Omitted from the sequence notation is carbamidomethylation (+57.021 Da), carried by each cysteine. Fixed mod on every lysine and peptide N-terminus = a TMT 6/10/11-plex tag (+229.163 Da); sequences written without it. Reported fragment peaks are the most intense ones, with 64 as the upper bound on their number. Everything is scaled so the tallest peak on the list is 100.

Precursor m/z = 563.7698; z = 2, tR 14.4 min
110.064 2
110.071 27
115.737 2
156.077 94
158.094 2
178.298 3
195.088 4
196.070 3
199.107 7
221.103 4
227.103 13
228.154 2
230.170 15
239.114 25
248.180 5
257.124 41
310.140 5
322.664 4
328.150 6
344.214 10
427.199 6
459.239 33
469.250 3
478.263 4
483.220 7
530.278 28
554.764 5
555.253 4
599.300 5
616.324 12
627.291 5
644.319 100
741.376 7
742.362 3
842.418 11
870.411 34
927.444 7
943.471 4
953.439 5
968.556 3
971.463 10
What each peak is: 156.077 -> y_1; 257.124 -> y_2; 483.220 -> y_4; 344.214 -> b_1; 459.239 -> b_2; 530.278 -> b_3; 644.319 -> b_4; 741.376 -> b_5; 870.411 -> b_6; 971.463 -> b_7; 239.114 -> y_2-18; 627.291 -> b_4-17; 616.324 -> a_4; 842.418 -> a_6; 943.471 -> a_7; 554.764 -> precursor-18^2; 555.253 -> precursor-17^2; 199.107 -> internal-PE-28; 227.103 -> internal-PE; 310.140 -> internal-PET-18; 328.150 -> internal-PET; 110.071 -> imm(H); 230.170 -> tag ion
Potential peptides: {"NDANPETH": "99%"}
Mods: only the fixed ones | Molecular formula: C43[13C]4H72N13[15N]O18 | Error: -0.3 ppm | Explained intensity: 88% | Observed mass: 1125.525 Da

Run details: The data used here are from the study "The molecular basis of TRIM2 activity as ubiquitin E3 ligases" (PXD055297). Organisms in this study: Homo sapiens and Mus musculus. The study identifies ubiquitination substrates of the E3 ligase TRIM2 with ubiquitin-specific proximity labelling and TMT proteomics in transfected HEK293-T cells, maps TMEM106B ubiquitination sites and interactors, and profiles the full proteome of wild type versus TRIM2/TRIM3 double knockout mouse stem cell-derived neurons. Experimental condition: method: TMT isobaric labelling, high pH reversed-phase fractionation, nanoLC-MS/MS DDA; fraction: fraction 10. The enzyme used for digestion was trypsin. Frag. method: HCD.